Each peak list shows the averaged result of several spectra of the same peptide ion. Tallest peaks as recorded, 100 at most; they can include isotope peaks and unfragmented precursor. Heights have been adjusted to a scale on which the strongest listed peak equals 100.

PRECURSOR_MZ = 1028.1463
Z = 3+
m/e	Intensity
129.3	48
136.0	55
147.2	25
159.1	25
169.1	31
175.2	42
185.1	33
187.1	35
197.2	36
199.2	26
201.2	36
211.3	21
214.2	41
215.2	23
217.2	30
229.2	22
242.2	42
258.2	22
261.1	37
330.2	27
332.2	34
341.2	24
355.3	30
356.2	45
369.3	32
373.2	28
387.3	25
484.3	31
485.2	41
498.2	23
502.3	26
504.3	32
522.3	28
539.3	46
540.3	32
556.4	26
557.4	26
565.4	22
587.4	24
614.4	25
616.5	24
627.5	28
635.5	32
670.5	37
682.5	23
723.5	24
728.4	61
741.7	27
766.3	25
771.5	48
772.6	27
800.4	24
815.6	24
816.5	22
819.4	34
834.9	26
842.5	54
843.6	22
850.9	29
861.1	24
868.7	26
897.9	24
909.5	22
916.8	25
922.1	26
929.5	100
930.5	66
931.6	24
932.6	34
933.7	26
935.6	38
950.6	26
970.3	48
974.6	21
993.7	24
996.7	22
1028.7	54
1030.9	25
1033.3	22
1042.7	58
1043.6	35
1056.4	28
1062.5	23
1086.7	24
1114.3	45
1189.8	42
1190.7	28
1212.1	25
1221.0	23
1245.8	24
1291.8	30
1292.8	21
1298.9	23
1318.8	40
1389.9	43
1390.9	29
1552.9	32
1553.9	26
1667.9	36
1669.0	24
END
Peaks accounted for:
- y1, 175.2
- y4, 539.3
- y5, 670.5
- y6, 771.5
- y7, 842.5
- y8, 929.5
- y9, 1042.7
- y10, 1189.8
- y11, 1318.8
- y12, 1389.9
- y13, 1552.9
- y14, 1667.9
- y14++, 834.9
- y17++, 970.3
- b2, 242.2
- b3, 373.2
- b4, 502.3
- b15++, 766.3
- b3-H2O, 355.3
- b3-NH3, 356.2
- b4-H2O, 484.3
- b5-NH3, 556.4
- a2, 214.2
- imm(Y), 136.0
- y6 isotope, 772.6
- y7 isotope, 843.6
- y8 isotope, 930.5
- y9 isotope, 1043.6
- y10 isotope, 1190.7
- y12 isotope, 1390.9
- y13 isotope, 1553.9
- y14 isotope, 1669.0
Putative peptide: QLMEAADVDGNGTIDYAEFISATMHLNR
Confidence: 99%
Competing matches: none
Formula: C131H204N36O46S2
Intensity explained: 39%
Cleavages seen: 16 of 27
Order not fixed by the main ion series: Q1-L2, A5-N11, G12-I14, H25-N27

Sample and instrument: This one is from Zea mays. Fragmented using HCD. Fragments were measured at unit resolution, so match them within 0.5 m/z.